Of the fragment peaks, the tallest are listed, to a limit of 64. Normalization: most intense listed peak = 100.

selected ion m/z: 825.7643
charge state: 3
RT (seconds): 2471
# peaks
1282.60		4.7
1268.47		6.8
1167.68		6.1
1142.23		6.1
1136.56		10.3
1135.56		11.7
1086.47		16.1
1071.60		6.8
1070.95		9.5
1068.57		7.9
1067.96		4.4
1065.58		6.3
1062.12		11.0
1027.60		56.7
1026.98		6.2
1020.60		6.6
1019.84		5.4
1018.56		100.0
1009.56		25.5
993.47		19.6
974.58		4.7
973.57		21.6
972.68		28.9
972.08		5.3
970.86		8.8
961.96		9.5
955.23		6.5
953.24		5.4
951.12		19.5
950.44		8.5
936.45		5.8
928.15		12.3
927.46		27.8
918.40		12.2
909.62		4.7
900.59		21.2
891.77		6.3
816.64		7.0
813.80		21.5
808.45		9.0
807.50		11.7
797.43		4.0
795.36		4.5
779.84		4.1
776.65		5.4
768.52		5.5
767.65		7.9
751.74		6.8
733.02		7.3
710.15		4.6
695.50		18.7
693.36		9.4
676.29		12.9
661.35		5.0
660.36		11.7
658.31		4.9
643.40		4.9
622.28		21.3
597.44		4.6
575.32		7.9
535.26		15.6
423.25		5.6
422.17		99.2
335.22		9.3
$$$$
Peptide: IVM(+15.99)TQSPLSLPVSLGDQASISC(+57.02)R, probability 99%
Modifications: oxidation on M3 and carbamidomethylation on C22 | Molecular formula: C104H179N29O36S2 | Calculated monoisotopic mass: 2474.2509 Da | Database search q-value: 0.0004 | Precursor neutral mass: 2474.271 Da | Residues whose order the peaks leave open: I1-S6, P7-L8, S9-L10, P11-V12, S13-L14, D16-Q17, C22-R23
Ions assigned: 335.22 = y2, 422.17 = y3, 535.26 = y4, 622.28 = y5, 693.36 = y6, 936.45 = y8, 993.47 = y9, 597.44 = y11++, 695.50 = y13++, 795.36 = y15++, 900.59 = y17++, 676.29 = b6, 1086.47 = b10, 1282.60 = b12, 927.46 = b18++, 970.86 = b19++, 1027.60 = b20++, 1070.95 = b21++, 658.31 = b6-H2O, 1068.57 = b10-H2O, 733.02 = b14-H2O++, 961.96 = b19-H2O++, 1018.56 = b20-H2O++, 1062.12 = b21-H2O++, 1142.23 = b22-H2O++, 918.40 = y8-H2O or b18-H2O++, 423.25 = y3 isotope

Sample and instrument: Peptides were generated by digestion with trypsin. Which instrument? LTQ Orbitrap. Fragment m/z values are accurate only to about 0.5.